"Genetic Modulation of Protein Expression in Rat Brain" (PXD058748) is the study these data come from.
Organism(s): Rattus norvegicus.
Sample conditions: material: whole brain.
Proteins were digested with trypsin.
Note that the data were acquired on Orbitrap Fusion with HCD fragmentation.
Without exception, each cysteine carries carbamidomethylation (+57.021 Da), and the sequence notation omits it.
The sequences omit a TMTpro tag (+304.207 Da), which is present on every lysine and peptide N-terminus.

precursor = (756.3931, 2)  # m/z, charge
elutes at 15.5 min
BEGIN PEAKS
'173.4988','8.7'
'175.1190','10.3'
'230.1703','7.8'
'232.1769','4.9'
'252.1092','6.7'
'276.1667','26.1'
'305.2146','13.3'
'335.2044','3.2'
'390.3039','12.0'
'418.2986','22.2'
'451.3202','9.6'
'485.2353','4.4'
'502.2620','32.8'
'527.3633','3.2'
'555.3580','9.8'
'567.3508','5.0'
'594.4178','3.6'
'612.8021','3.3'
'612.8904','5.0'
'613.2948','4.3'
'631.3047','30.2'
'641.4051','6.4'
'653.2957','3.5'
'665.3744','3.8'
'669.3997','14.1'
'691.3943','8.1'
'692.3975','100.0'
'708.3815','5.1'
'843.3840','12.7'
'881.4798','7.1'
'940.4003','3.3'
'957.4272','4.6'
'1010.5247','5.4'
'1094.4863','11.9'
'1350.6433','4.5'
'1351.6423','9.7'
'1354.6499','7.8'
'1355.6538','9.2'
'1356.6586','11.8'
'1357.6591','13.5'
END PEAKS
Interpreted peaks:
m/z 175.1190: y1
m/z 252.1092: int. HN
m/z 276.1667: y2
m/z 305.2146: intact tag
m/z 390.3039: a1
m/z 418.2986: b1
m/z 485.2353: y4-NH3
m/z 502.2620: y4
m/z 527.3633: a2
m/z 555.3580: b2
m/z 613.2948: y5-H2O
m/z 631.3047: y5
m/z 641.4051: a3
m/z 669.3997: b3
m/z 843.3840: y7
m/z 881.4798: b5
m/z 940.4003: y8-NH3
m/z 957.4272: y8
m/z 1010.5247: b6
m/z 1094.4863: y9
Best match: IHNPDEPETR
P(correct): 0.99
Modified residues: only the fixed ones; Formula: C58[13C]7H103N17[15N]2O22; Theoretical neutral mass: 1510.7701 Da; Precursor mass error: +1.0 ppm; Intensity explained: 51%; Taxon: Rattus norvegicus; Residues whose order the peaks leave open: P4-D5, P7-E8